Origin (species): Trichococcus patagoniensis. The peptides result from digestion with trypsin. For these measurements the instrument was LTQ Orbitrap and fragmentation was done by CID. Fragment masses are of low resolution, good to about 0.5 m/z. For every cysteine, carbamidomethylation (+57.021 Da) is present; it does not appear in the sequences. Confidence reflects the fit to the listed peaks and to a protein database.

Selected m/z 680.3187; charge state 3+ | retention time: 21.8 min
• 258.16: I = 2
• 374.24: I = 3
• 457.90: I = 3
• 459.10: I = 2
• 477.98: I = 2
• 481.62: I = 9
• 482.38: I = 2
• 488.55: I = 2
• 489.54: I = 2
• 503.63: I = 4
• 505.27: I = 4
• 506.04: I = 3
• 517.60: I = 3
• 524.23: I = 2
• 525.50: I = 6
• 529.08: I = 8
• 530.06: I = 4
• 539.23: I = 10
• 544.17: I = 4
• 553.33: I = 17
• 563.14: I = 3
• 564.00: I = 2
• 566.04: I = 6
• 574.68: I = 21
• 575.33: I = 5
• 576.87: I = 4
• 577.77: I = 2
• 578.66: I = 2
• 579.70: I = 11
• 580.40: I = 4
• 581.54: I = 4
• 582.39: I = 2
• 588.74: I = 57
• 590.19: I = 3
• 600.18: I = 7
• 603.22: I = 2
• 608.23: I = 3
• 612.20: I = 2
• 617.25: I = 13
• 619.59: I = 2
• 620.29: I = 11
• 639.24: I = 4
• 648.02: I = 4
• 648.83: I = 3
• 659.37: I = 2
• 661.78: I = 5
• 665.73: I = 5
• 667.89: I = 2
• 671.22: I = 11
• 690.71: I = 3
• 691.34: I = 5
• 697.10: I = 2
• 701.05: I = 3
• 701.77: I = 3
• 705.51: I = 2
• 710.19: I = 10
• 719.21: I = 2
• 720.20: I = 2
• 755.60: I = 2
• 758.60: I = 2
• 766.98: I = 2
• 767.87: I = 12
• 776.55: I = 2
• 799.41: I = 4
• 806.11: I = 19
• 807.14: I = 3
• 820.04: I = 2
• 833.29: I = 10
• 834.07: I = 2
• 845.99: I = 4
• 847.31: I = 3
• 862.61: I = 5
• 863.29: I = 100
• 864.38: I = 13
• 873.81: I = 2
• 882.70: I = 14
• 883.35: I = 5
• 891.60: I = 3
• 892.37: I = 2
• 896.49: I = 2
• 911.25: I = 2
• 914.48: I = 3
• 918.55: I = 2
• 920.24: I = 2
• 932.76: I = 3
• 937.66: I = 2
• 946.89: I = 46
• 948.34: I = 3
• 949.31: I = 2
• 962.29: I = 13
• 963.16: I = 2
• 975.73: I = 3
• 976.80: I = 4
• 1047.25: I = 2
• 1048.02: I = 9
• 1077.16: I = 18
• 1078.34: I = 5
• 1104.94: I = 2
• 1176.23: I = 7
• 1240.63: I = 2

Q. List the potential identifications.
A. AKEAEAAGADYVGDADMVQK (near certain, 99%)

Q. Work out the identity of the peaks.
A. 863.29 -> y8, 588.74 -> b12++, 946.89 -> b19++, 806.11 -> y7, 1077.16 -> b11, 882.70 -> b18++, 962.29 -> y9, 617.25 -> b13++, 864.38 -> y8 isotope, 767.87 -> b16++, 620.29 -> y5, 671.22 -> b7, 579.70 -> b12-H2O++, 539.23 -> b11++, 833.29 -> b17++, 710.19 -> b15++ or b8-H2O, 481.62 -> y9++, 529.08 -> b5, 600.18 -> b6, 691.34 -> y6, 1078.34 -> b11 isotope, 505.27 -> y4, 530.06 -> b5 isotope, 807.14 -> y7 isotope, 563.14 -> y10++, 963.16 -> y9 isotope

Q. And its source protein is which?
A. Large ribosomal subunit protein uL1 (rplA, A0A2T5IJB3), residues 84 to 103.

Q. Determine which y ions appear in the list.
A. y4, y5, y6, y7, y8, y9 and y10.

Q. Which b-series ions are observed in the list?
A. b5, b6, b7, b11, b12, b13, b16, b17, b18 and b19.